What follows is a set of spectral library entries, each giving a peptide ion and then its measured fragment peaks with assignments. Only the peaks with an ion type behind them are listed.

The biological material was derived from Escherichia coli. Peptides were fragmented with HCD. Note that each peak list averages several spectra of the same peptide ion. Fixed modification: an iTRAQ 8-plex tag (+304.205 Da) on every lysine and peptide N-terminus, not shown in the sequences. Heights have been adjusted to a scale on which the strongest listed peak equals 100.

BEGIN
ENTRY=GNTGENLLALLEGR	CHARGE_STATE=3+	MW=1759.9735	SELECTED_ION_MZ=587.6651
# m/z (Th)	Height	Ion
102.056	33	immonium E
141.067	4	int TG-18
157.135	16	int LA-28
158.094	21	y1-17
159.078	6	int TG
175.120	43	y1
185.130	24	int LA
187.073	16	int GE
199.182	13	int LL-28
200.141	11	int NL-28
215.116	11	y2-17
215.140	6	int LE-28
226.084	9	int EN-18
227.177	9	int LL
228.136	5	int NL
232.142	56	y2
243.135	9	int LE
244.095	8	int EN
298.215	13	int LLA
300.158	7	int LEG
301.116	7	int GEN
305.212	16	cleaved tag
344.159	8	y3-17
361.186	23	y3
362.233	19	b1
402.165	3	int NTGE
474.270	39	y4
476.277	36	b2
577.326	19	b3
634.350	25	b4
641.374	3	y6-17
658.394	100	y6
735.397	9	a5
763.391	42	b5
771.478	56	y7
860.414	7	b6-17
877.435	92	b6
884.565	8	y8
962.521	7	a7
990.518	26	b7
998.609	8	y9
END
Probability correct: 0.99

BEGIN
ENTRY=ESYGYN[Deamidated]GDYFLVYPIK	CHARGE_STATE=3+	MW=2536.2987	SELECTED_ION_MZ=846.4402
# m/z (Th)	Height	Ion
102.056	5	immonium E
136.076	100	immonium Y
173.056	3	int N[Deamidated]G
183.150	17	int PI-28
185.166	4	int LV-28
211.145	9	int PI
213.160	3	int LV
233.130	9	int YP-28
233.165	5	int FL-28
251.104	4	int SY
261.125	5	int YP
261.160	4	int FL
288.084	14	int N[Deamidated]GD
305.211	15	cleaved tag
331.231	16	y3^2
434.254	18	b1
451.148	4	int YN[Deamidated]GD
451.317	55	y1
503.272	3	b2-18
521.287	7	b2
564.401	11	y2
656.352	3	a3
661.456	55	y3
684.351	9	b3
741.372	11	b4
824.521	19	y4
876.438	4	a5
904.435	16	b5
923.584	4	y5
1019.465	8	b6
1191.514	37	b8
1354.579	20	b9
1501.652	12	b10
1614.709	4	b11
END
Probability correct: 0.99

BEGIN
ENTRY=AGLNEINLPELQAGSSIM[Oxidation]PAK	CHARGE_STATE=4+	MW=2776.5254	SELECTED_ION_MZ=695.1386
# m/z (Th)	Height	Ion
101.072	30	immonium Q
102.056	52	immonium E
104.054	16	immonium M
305.211	48	cleaved tag
310.208	19	y3^2
340.189	29	int LPE
376.248	44	b1
433.271	27	b2
451.318	100	y1
468.247	19	int PELQ
522.358	26	y2
539.289	11	int PELQA
546.356	31	b3
619.411	99	y3
660.403	29	b4
702.450	16	y4-64
766.446	14	y4
789.443	77	b5
902.531	23	b6
1016.573	57	b7
1129.656	26	b8
1130.675	13	b8 M+1
END
Probability correct: 0.99

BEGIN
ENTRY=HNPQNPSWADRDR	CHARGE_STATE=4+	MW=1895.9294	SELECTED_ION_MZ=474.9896
# m/z (Th)	Height	Ion
101.072	5	immonium Q
110.072	100	immonium H
157.098	6	int PS-28
158.092	3	y1-17
159.093	11	immonium W
167.083	2	int PS-18
175.120	31	y1
185.094	3	int PS
198.125	5	int PQ-28
212.105	4	int NP
221.640	28	b1^2
223.629	6	y3^2
226.120	14	int PQ
243.111	2	int QN
272.138	4	y2-18
278.662	20	b2^2
290.148	4	y2
305.212	11	cleaved tag
327.188	3	b3^2
340.164	8	int NPQ
409.703	2	y6^2
414.277	9	a1
428.239	5	y3-18
429.224	3	y3-17
442.211	2	int PSWA
442.272	18	b1
446.251	3	y3
453.219	3	y7^2
492.739	3	y8-18^2
493.236	3	y8-17^2
501.746	18	y8^2
528.321	2	a2
544.252	3	y4-17
550.258	4	y9-17^2
556.318	8	b2
558.768	14	y9^2
622.796	5	y10^2
662.317	2	y11-18^2
662.815	3	y11-17^2
671.324	15	y11^2
801.372	3	y6-17
888.406	3	y7-17
985.453	5	y8-17
1099.501	3	y9-17
END
Probability correct: 0.99